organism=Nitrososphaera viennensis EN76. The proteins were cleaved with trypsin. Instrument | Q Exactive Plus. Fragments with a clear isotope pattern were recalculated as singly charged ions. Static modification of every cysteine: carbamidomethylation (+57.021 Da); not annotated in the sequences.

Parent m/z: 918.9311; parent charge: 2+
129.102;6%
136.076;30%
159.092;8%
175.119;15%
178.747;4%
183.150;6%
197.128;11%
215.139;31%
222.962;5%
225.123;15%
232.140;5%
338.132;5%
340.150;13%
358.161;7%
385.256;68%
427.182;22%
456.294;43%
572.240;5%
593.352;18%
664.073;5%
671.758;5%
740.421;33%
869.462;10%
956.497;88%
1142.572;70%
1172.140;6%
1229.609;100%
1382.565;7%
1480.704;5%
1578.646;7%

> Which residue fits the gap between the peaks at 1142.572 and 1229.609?
A gap of 87.037 fits serine (S), residue mass 87.032.

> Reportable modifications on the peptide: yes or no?
Negative.

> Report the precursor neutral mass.
The m/z less the proton mass (1.00728), all multiplied by 2, is 1835.848 Da.

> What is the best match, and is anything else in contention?
ELDSYSWSEFHAPLR, firm

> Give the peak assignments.
136.076 is imm Y; 159.092 is imm W; 175.119 is y1; 215.139 is a2; 225.123 is b2-H2O; 340.150 is b3-H2O; 358.161 is b3; 385.256 is y3; 427.182 is b4-H2O; 456.294 is y4; 593.352 is y5; 740.421 is y6; 869.462 is y7; 956.497 is y8; 1142.572 is y9; 1229.609 is y10

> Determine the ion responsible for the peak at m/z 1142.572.
The signal at m/z 1142.572 is annotated y9: the last 9 residues (WSEFHAPLR), charge 1+.

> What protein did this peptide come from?
Geranylgeranyl pyrophosphate synthase (gds2, A0A060HIP0), residues 29 to 43.

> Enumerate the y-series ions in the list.
y1, y3, y4, y5, y6, y7, y8, y9 and y10.

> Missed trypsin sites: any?
It has none.